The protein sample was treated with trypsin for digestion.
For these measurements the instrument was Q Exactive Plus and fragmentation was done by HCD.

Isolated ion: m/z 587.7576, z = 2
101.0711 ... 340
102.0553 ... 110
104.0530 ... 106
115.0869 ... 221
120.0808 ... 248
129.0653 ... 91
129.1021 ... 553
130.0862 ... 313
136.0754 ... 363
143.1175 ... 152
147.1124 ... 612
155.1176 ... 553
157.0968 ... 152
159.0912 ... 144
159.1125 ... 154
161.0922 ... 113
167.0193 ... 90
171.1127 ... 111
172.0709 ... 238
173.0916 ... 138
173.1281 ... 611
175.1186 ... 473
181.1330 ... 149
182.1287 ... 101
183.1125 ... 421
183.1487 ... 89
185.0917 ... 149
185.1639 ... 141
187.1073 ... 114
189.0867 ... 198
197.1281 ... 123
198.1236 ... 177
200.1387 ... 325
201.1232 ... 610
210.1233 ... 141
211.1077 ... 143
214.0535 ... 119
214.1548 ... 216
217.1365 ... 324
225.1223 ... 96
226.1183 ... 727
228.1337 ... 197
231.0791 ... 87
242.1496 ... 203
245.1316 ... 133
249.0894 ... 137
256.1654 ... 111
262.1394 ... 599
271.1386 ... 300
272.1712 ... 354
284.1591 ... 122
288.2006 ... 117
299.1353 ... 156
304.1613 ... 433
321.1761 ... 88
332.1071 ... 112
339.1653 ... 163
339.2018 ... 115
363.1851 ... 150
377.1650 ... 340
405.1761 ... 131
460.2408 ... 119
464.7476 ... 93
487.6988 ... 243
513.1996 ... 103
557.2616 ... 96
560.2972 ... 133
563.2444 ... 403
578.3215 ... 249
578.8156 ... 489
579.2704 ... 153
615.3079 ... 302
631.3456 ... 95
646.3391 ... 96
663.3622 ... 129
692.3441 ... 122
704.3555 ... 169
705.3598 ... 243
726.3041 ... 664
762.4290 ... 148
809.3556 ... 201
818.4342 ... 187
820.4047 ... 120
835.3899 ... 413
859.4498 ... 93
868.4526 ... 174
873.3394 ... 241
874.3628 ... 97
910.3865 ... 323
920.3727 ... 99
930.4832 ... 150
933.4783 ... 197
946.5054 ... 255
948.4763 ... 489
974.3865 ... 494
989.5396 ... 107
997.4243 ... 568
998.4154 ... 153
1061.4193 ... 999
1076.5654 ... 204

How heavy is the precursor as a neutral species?
M = (m/z − 1.00728) × 2 = 1173.501 Da.

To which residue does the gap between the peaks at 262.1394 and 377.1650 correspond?
The residue matching the gap of 115.0256 is aspartate (D), residue mass 115.0269.

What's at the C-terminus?
Residue: lysine (K).

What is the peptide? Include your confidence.
ISTM[Oxidation]YWDDK
Certainty: 99%

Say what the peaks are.
104.0530 imm M, 129.1021 y1-H2O, 130.0862 y1-NH3, 136.0754 imm Y, 147.1124 y1, 159.0912 imm W, 173.1281 a2, 183.1125 b2-H2O, 201.1232 b2, 262.1394 y2, 284.1591 b3-H2O, 377.1650 y3, 487.6988 y7^2+, 563.2444 y4, 726.3041 y5, 873.3394 y6, 910.3865 y7-CH4SO, 974.3865 y7, 997.4243 y8-CH4SO, 1061.4193 y8

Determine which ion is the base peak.
m/z 1061.4193 is identified as y8, representing the last 8 residues (STMYWDDK), charge 1+.

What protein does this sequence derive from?
Uncharacterized protein (AXG93_4225s1010, A0A176WRP2), residues 1979 to 1987.

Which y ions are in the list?
y1, y2, y3, y4, y5, y6, y7 and y8.